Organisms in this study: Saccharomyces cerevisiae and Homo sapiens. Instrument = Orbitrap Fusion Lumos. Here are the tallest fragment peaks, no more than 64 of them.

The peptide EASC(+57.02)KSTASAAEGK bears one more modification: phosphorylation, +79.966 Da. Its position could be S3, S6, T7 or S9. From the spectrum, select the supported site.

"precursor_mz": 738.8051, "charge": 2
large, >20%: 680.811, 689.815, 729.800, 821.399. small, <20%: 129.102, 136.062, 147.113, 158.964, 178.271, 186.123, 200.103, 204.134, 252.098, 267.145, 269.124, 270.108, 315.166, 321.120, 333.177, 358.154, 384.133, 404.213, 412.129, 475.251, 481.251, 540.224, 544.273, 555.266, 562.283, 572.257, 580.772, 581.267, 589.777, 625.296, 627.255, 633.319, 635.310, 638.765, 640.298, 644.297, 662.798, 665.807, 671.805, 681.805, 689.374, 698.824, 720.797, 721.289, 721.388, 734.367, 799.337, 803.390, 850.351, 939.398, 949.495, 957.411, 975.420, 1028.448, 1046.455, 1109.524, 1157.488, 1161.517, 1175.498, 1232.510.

The ion evidence from y11^2 at 555.266, y9 at 821.399 and y11 at 1109.524 matches a modified S3 and not a modification on S6. Fits S3, not T7: y11^2 at 555.266, y8 at 734.367 and y9 at 821.399. y11^2 at 555.266, y8 at 734.367 and y9 at 821.399 will fit S3 but will not fit S9. The modification is located at S3, i.e. EAS(+79.97)C(+57.02)KSTASAAEGK.

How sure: very strong
Peak identities: y1-H2O = 129.102, y1 = 147.113, y2-H2O = 186.123, y2 = 204.134, b3-H3PO4 = 270.108, y3-H2O = 315.166, y3 = 333.177, y4 = 404.213, y5 = 475.251, y6-H2O = 544.273, y11^2 = 555.266, y6 = 562.283, y12-H3PO4^2 = 589.777, y13-H3PO4^2 = 625.296, y7 = 633.319, y12^2 = 638.765, precursor-H3PO4^2 = 689.815, precursor-H2O^2 = 729.800, y8 = 734.367, y9-H2O = 803.390, y9 = 821.399, y10 = 949.495, b10-H3PO4 = 975.420, b11-H3PO4 = 1046.455, y11 = 1109.524, b12-H3PO4 = 1175.498, b13-H3PO4 = 1232.510